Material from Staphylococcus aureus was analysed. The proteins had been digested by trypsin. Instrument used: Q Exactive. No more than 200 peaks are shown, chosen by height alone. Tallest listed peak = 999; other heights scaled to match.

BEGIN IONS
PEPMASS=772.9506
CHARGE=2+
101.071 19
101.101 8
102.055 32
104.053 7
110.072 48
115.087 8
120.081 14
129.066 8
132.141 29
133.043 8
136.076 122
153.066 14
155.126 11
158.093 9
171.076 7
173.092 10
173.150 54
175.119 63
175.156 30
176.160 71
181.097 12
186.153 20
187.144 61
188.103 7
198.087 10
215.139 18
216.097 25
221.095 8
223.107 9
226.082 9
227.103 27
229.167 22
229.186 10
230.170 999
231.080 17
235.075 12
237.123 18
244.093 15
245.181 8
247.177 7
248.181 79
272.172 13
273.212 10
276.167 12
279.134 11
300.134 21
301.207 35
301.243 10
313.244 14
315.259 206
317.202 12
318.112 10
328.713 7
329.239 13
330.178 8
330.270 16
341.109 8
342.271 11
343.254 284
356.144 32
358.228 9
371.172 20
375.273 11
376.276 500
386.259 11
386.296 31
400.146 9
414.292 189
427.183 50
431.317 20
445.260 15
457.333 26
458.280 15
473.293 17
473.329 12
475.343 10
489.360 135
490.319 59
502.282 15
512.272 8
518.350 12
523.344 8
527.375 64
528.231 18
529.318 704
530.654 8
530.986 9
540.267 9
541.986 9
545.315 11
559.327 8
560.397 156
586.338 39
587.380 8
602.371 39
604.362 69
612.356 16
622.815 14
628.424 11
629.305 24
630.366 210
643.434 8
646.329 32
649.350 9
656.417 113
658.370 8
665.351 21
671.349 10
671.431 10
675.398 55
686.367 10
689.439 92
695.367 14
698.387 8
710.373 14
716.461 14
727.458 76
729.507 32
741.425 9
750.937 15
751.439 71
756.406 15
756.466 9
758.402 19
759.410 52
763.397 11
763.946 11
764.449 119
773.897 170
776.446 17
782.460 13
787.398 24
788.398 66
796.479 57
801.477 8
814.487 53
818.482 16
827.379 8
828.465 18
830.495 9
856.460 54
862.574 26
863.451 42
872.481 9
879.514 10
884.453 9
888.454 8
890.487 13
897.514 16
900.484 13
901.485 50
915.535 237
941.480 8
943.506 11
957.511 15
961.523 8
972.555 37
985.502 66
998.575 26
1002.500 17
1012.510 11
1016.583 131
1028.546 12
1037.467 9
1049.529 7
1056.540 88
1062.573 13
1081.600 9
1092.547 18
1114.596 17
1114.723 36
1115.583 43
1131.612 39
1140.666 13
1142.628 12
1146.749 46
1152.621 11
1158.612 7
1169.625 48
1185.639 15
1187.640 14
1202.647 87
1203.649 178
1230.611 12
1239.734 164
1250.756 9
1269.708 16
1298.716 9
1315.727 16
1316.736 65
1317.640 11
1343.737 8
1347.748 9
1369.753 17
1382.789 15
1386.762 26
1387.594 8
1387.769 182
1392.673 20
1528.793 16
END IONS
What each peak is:
376.276,y(1)
489.360,y(2)
560.397,y(3)
689.439,y(4)
818.482,y(5)
915.535,y(6)
1016.583,y(7)
1131.612,y(8)
1202.647,y(9)
343.254,b(1)
414.292,b(2)
529.318,b(3)
630.366,b(4)
856.460,b(6)
985.502,b(7)
1056.540,b(8)
1169.625,b(9)
671.431,y(4)-H2O
998.575,y(7)-H2O
612.356,b(4)-H2O
315.259,a(1)
386.296,a(2)
602.371,a(4)
828.465,a(6)
957.511,a(7)
1028.546,a(8)
763.946,precursor-H2O++
227.103,int PE
356.144,int PEE
427.183,int PEEA
540.267,int PEEAI
102.055,imm. E
230.170,tag ion
Call: [TMT6plex]-IADTPEEAIK[TMT6plex]
Confidence: 0.99
Elemental formula: C63[13C]8H119N13[15N]2O22
Matched intensity: 52%
Cleavages seen: 9 of 9
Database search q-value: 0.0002
Protein match: Processive diacylglycerol beta-glucosyltransferase (ugtP, Q99V75)
Species: Staphylococcus aureus
Measured neutral mass: 1543.887 Da